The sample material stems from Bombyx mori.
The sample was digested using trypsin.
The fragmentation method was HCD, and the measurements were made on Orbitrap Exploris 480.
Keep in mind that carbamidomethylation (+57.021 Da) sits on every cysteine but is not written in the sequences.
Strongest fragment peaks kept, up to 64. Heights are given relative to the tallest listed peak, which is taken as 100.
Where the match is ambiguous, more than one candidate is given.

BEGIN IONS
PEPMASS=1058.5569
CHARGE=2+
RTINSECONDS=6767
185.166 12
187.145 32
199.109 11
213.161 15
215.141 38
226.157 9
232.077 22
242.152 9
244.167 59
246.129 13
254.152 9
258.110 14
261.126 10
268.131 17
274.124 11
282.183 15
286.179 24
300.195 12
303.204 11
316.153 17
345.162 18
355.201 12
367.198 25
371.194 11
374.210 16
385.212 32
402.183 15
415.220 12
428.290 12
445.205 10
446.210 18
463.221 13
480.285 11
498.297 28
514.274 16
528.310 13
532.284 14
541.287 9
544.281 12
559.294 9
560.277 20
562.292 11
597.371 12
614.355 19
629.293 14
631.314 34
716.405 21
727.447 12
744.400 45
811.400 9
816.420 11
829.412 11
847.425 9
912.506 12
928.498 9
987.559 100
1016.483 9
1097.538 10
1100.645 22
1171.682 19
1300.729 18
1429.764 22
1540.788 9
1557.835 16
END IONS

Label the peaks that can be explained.
244.167 y2 +PK
428.290 y4 +AL
614.355 y6 +GE
727.447 y7 +L
987.559 y9 +PY
1100.645 y10 +L
1171.682 y11 +A
1300.729 y12 +E
1429.764 y13 +E
1557.835 y14 +Q
215.141 b2 +TL
286.179 b3 +A
446.210 b4 +C
559.294 b5 +L
1016.483 b9
226.157 y2-H2O
1540.788 y14-NH3
541.287 b5-H2O
187.145 a2
258.110 int GEA
282.183 int ALP
345.162 int LAC
371.194 int LQE
374.210 int LPY
402.183 int CLQ
463.221 int YLGE
560.277 int PYLGE
631.314 int PYLGEA

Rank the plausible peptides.
TLACLQEEALPYLGEALPK
Probability: 99%
Other possibilities: n/a

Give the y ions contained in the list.
y2, y4, y6, y7, y9, y10, y11, y12, y13 and y14.